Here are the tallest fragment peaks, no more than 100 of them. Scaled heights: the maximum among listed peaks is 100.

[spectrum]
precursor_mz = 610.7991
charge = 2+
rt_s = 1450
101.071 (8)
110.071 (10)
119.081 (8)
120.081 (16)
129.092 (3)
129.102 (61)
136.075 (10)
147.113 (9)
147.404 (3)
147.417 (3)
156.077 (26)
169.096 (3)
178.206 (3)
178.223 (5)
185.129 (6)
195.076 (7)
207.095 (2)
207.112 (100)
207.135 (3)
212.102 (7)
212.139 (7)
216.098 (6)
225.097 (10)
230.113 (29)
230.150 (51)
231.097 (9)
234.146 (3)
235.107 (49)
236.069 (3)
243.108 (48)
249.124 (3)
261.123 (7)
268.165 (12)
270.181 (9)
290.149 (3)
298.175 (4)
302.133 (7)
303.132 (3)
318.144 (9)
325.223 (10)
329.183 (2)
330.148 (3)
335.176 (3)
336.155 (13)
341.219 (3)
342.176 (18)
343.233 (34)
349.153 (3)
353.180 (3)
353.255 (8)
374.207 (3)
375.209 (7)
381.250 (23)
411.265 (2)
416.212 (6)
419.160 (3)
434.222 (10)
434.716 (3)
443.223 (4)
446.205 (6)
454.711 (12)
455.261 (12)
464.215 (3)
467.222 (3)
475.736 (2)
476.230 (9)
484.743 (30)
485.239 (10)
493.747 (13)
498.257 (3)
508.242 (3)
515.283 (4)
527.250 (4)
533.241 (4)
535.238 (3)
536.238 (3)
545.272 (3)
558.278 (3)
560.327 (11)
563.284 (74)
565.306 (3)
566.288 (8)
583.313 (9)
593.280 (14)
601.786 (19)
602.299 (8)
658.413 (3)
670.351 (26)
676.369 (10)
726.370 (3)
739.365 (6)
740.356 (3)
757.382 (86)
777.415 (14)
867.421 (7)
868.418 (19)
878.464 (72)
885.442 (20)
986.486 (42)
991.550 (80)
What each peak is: 156.077 (y(1) +H), 243.108 (y(2) +S), 342.176 (y(3) +V), 455.261 (y(4) +L), 583.313 (y(5) +Q), 670.351 (y(6) +S), 757.382 (y(7) +S), 885.442 (y(8) +Q), 443.223 (y(8)++), 986.486 (y(9) +T), 493.747 (y(9)++), 235.107 (b(2) +SF), 336.155 (b(3) +T), 464.215 (b(4) +Q), 225.097 (y(2)-H2O), 565.306 (y(5)-H2O), 566.288 (y(5)-NH3), 739.365 (y(7)-H2O), 740.356 (y(7)-NH3), 868.418 (y(8)-NH3), 434.222 (y(8)-H2O++), 484.743 (y(9)-H2O++), 485.239 (y(9)-NH3++), 558.278 (y(10)-H2O++), 318.144 (b(3)-H2O), 446.205 (b(4)-H2O), 207.112 (a(2)), 212.102 (internal TQ-H2O), 216.098 (internal QS), 230.113 (internal TQ), 249.124 (internal FT), 303.132 (internal QSS), 329.183 (internal SQL), 341.219 (internal QLV), 416.212 (internal SSQL), 101.071 (Q immonium), 110.071 (H immonium), 120.081 (F immonium), 434.716 (y(8)-H2O++ iso1)
Call: SFTQSSQLVSH
Conf.: 0.99
PTMs: none
Bond coverage: 9 of 10
Termini: one end was not made by the enzyme

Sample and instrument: Experimental condition: run type: standard; material: synthetic tryptic peptide pool. Precursors were fragmented using HCD; instrument: Orbitrap Fusion ETD. The sample consists of synthetic peptides.